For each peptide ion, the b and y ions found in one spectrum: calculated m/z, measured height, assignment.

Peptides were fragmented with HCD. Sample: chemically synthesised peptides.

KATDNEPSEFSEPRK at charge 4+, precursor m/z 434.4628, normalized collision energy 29
147.1128 = 13 (y1)
200.1394 = 9 (b2)
200.6370 = 7 (y3^2+)
301.1870 = 10 (b3)
308.6743 = 4 (y5^2+)
330.1534 = 1 (b6^2+)
359.5172 = 26 (y9^3+)
382.2085 = 12 (y6^2+)
400.2667 = 43 (y3)
416.2140 = 22 (b4)
446.7298 = 5 (y7^2+)
490.2458 = 26 (y8^2+)
529.3093 = 9 (y4)
530.2569 = 34 (b5)
538.7722 = 100 (y9^2+)
616.3413 = 28 (y5)
659.2995 = 10 (b6)
660.3149 = 2 (y11^2+)
763.4097 = 28 (y6)
892.4523 = 18 (y7)
979.4843 = 27 (y8)

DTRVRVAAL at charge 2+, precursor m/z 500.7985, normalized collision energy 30
132.1019 = 2 (y1)
203.1390 = 2 (y2)
314.6799 = 1 (b5^2+)
435.2512 = 2 (b8^2+)
443.2851 = 100 (y8^2+)
628.4141 = 1 (y6)

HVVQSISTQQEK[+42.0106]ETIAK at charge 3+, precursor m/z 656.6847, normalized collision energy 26
147.1128 = 22 (y1)
218.1499 = 39 (y2)
237.1346 = 17 (b2)
276.1505 = 10 (b5^2+)
331.2340 = 10 (y3)
332.6925 = 23 (b6^2+)
336.2030 = 9 (b3)
376.2085 = 23 (b7^2+)
432.2816 = 19 (y4)
464.2616 = 27 (b4)
494.7691 = 19 (y8^2+)
551.2936 = 51 (b5)
554.7909 = 12 (b10^2+)
558.7984 = 13 (y9^2+)
561.3243 = 26 (y5)
609.3223 = 18 (y10^2+)
652.8383 = 4 (y11^2+)
664.3777 = 66 (b6)
704.3650 = 4 (b12^2+)
731.4298 = 49 (y6)
751.4097 = 37 (b7)
819.4101 = 12 (b14^2+)
852.4574 = 12 (b8)
860.4724 = 84 (y7)
980.5160 = 20 (b9)
988.5309 = 100 (y8)
1108.5746 = 5 (b10)
1116.5895 = 22 (y9)
1217.6372 = 10 (y10)
1237.6172 = 10 (b11)
1304.6692 = 21 (y11)

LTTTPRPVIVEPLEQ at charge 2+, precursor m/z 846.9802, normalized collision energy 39
147.0764 = 35 (y1)
215.1390 = 18 (b2)
276.1190 = 13 (y2)
389.2031 = 3 (y3)
417.2344 = 2 (b4)
433.7584 = 2 (b8^2+)
486.2558 = 22 (y4)
490.3004 = 2 (b9^2+)
539.8346 = 2 (b10^2+)
615.2985 = 1 (y5)
670.3882 = 14 (b6)
866.5094 = 17 (b8)
979.5935 = 34 (b9)
1078.6619 = 25 (b10)
1207.7045 = 100 (b11)
1276.7260 = 7 (y11)
1304.7573 = 2 (b12)
1417.8413 = 5 (b13)
1478.8213 = 1 (y13)
1546.8839 = 5 (b14)

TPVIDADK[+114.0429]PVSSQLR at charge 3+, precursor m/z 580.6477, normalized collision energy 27
175.1190 = 3 (y1)
199.1077 = 12 (b2)
288.2030 = 2 (y2)
298.1761 = 18 (b3)
393.7271 = 49 (y7^2+)
411.2602 = 10 (b4)
416.2616 = 3 (y3)
477.7482 = 14 (b8^2+)
503.2936 = 17 (y4)
514.7960 = 14 (y8^2+)
526.2871 = 11 (b5)
572.3094 = 3 (y9^2+)
575.8088 = 14 (b10^2+)
590.3256 = 79 (y5)
597.3243 = 6 (b6)
607.8280 = 4 (y10^2+)
619.3248 = 3 (b11^2+)
665.3415 = 12 (y11^2+)
689.3940 = 19 (y6)
712.3512 = 15 (b7)
721.8835 = 14 (y12^2+)
771.4177 = 11 (y13^2+)
786.4468 = 100 (y7)
819.9441 = 4 (y14^2+)
954.4891 = 14 (b8)
1028.5847 = 1 (y8)

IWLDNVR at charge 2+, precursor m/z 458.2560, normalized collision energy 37
175.1190 = 24 (y1)
274.1874 = 5 (y2)
300.1707 = 11 (b2)
388.2303 = 56 (y3)
503.2572 = 29 (y4)
616.3413 = 100 (y5)
802.4206 = 40 (y6)

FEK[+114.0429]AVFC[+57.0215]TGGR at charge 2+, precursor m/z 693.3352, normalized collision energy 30
175.1190 = 3 (y1)
232.1404 = 2 (y2)
277.1183 = 10 (b2)
289.1619 = 9 (y3)
390.2096 = 12 (y4)
519.2562 = 35 (b3)
550.2402 = 30 (y5)
555.2797 = 31 (y9^2+)
590.2933 = 13 (b4)
619.8010 = 4 (y10^2+)
689.3617 = 11 (b5)
697.3086 = 91 (y6)
796.3770 = 70 (y7)
836.4301 = 3 (b6)
867.4141 = 100 (y8)
996.4608 = 1 (b7)
1109.5520 = 25 (y9)
1238.5946 = 2 (y10)

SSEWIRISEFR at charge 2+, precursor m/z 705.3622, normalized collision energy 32
175.0713 = 6 (b2)
175.1190 = 29 (y1)
304.1139 = 10 (b3)
322.1874 = 100 (y2)
404.2272 = 2 (y6^2+)
451.2299 = 3 (y3)
460.7693 = 2 (y7^2+)
490.1932 = 10 (b4)
538.2620 = 11 (y4)
553.8089 = 29 (y8^2+)
603.2773 = 3 (b5)
618.3302 = 3 (y9^2+)
651.3461 = 15 (y5)
661.8462 = 2 (y10^2+)
759.3784 = 8 (b6)
807.4471 = 1 (y6)
872.4625 = 3 (b7)
920.5312 = 1 (y7)
959.4945 = 5 (b8)
1088.5371 = 58 (b9)
1235.6055 = 10 (b10)

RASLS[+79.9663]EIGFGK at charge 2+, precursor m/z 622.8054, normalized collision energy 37
147.1128 = 43 (y1)
204.1343 = 100 (y2)
228.1455 = 18 (b2)
351.2027 = 34 (y3)
408.2242 = 47 (y4)
428.2616 = 4 (b4)
521.3082 = 15 (y5)
650.3508 = 3 (y6)
724.3026 = 21 (b6)
837.3866 = 5 (b7)
894.4081 = 20 (b8)
1041.4764 = 3 (b9)